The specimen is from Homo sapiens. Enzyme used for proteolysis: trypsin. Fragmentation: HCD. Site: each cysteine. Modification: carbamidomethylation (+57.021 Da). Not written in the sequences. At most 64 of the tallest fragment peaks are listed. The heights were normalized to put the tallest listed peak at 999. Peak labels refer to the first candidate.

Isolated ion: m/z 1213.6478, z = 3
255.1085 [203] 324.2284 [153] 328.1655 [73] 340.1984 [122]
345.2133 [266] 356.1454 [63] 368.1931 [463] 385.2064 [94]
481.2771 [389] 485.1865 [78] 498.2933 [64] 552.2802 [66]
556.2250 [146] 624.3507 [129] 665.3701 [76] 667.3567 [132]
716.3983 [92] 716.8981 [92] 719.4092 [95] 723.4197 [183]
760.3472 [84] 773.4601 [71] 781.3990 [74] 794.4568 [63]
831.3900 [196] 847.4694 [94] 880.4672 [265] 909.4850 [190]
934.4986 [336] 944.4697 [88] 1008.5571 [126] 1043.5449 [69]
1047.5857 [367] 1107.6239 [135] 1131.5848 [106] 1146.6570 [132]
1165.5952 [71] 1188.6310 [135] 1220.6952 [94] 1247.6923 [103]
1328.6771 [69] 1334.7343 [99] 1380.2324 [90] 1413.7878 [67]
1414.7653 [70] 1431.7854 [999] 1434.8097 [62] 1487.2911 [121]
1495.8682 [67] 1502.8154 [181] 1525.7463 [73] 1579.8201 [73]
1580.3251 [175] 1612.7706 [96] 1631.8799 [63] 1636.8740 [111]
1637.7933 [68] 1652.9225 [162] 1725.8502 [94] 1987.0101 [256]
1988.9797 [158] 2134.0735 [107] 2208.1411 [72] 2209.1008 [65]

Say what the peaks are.
- y13, 1431.7854
- b3, 368.1931
- b4, 481.2771
- y9, 1047.5857
- y8, 934.4986
- y3, 345.2133
- b7, 880.4672
- y18, 1987.0101
- b2, 255.1085
- int PILWNV, 723.4197
- y14, 1502.8154
- y28²⁺ 13C, 1580.3251
- b14, 1652.9225
- int PIL, 324.2284
- int PEEEA, 556.2250
- b5, 667.3567
- y10, 1146.6570
- y11²⁺, 624.3507
- a3, 340.1984
- y19, 2134.0735
- y20²⁺, 1131.5848
- y11, 1247.6923
- y12, 1334.7343
- y6, 719.4092
- y7, 847.4694
- int VADV, 385.2064
- y13²⁺ 13C, 716.8981
- y13²⁺, 716.3983
- y25²⁺, 1380.2324
- int PEEE, 485.1865
- b6, 781.3990
- y28²⁺, 1579.8201
- b19, 2208.1411
- b10, 1165.5952
- y13-NH3, 1414.7653
- y13-H2O, 1413.7878
- int PSTVL, 498.2933
- y15, 1631.8799
- int PEE, 356.1454

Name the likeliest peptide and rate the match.
(carb)-NPILWNVADVVIKFPEEEAPSTVLSQNLFTPK [0.99]

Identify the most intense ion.
At m/z 1431.7854 the ion is y13, which denotes the last 13 residues (PSTVLSQNLFTPK), charge 1+.

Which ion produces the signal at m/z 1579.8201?
The signal at m/z 1579.8201 is annotated y28²⁺: the last 28 residues (WNVADVVIKFPEEEAPSTVLSQNLFTPK), charge 2+.

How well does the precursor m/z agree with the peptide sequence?
The expected m/z is 1213.6417, making the error +5.0 ppm.

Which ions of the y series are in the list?
y3, y6, y7, y8, y9, y10, y11, y12, y13, y14, y15, y18, y19, y20, y25 and y28.